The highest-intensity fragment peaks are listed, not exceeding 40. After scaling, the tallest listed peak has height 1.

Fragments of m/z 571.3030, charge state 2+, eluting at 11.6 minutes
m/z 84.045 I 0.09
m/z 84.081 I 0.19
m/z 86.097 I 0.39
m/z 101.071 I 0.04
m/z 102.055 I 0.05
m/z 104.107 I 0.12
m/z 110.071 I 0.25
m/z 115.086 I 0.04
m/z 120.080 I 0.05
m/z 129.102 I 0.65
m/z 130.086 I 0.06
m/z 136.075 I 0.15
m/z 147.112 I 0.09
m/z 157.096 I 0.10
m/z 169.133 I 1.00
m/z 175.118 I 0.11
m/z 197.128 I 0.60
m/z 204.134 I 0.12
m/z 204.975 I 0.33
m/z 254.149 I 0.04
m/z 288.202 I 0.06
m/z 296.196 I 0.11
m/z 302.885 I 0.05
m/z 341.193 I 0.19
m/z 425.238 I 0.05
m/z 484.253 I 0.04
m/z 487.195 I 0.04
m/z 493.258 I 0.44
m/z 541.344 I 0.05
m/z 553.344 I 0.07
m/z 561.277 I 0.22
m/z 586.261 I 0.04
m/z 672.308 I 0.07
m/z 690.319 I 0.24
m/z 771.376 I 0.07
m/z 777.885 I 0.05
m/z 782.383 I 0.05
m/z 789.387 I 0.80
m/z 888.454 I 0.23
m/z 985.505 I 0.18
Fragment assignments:
y1 +K 147.112
y2 +G 204.134
y3 +H 341.193
y5 +GY 561.277
y6 +E 690.319
y7 +V 789.387
y8 +V 888.454
y9 +P 985.505
y9²⁺ 493.258
b2 +GV 157.096
b3 +P 254.149
y1-NH3 130.086
y6-H2O 672.308
y7-H2O 771.376
y9-H2O²⁺ 484.253
a2 129.102
int VP-CO 169.133
int VP 197.128
int VPV 296.196
int PVVE 425.238
int EGYH 487.195
imm E-H2O 84.045
imm K-NH3 84.081
imm E 102.055
imm H 110.071
imm Y 136.075
Match: GVPVVEGYHGK 0.99
Formula: C52H80N14O15
Calculated monoisotopic mass: 1140.5928 Da
Error: -1.1 ppm
Intensity explained: 81%
Backbone bonds with an ion: 8 of 10
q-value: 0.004
Protein: Methylcrotonoyl-CoA carboxylase subunit alpha, mitochondrial (Mccc1, Q99MR8)
Residues: 170-180
Species: Mus musculus
Termini: one end was not made by the enzyme
Stretches of unproven order: G1-V2, G7-Y8

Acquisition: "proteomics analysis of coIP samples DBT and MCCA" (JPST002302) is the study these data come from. Organism: Mus musculus. Recorded for this sample: genotype: wild type; treatment: anti-MCCA antibody pull-down. Cleavage enzyme: trypsin. The peptide ions were fragmented by HCD; the mass spectrometer was Q Exactive.